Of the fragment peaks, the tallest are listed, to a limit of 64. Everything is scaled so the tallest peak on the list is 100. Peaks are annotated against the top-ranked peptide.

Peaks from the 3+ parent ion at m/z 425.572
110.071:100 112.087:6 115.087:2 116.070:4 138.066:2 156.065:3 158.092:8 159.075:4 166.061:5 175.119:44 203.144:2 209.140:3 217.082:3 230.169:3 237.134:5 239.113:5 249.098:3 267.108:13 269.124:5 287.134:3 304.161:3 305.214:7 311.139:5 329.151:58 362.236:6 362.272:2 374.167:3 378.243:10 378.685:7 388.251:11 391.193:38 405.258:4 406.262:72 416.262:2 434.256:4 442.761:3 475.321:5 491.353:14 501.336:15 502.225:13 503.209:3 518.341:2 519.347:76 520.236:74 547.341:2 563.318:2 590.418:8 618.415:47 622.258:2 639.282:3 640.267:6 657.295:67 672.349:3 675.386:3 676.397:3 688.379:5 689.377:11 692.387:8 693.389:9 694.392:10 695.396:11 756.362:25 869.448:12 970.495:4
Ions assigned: imm H 110.071; imm R-NH3 112.087; y1-NH3 158.092; y1 175.119; int(VH-CO) 209.140; int(ES) 217.082; int(VH) 237.134; int(HE-CO) 239.113; int(HE-H2O) 249.098; int(HE) 267.108; y2-NH3 287.134; y2 304.161; cleaved tag 305.214; y5++ 329.151; y3-NH3 374.167; b4++ 378.243; y6++ 378.685; y3 391.193; b1 406.262; b5++ 442.761; a2 491.353; b2-H2O 501.336; y4-H2O 502.225; y4-NH3 503.209; b2 519.347; y4 520.236; a3 590.418; b3 618.415; y5-H2O 639.282; y5-NH3 640.267; y5 657.295; y6 756.362; y7 869.448
Match: (+304.21)-TIVHESER
Reliability: firm, 99%
Chemical formula: C48[13C]7H92N14[15N]2O18
Theoretical neutral mass: 1273.6951 Da
Share of listed intensity explained: 84%
Source protein: COP9 signalosome complex subunit 4 (COPS4, Q9BT78)
Precursor neutral mass: 1273.694 Da

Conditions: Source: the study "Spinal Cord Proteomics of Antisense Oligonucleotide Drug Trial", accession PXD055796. Sample organism: Homo sapiens. Sample details: run type: fraction series; material: spinal cord tissue; extract: high-pH reversed-phase peptide fraction; fraction: 49. Proteins were proteolysed with trypsin. Recorded with HCD fragmentation (instrument: Orbitrap Astral).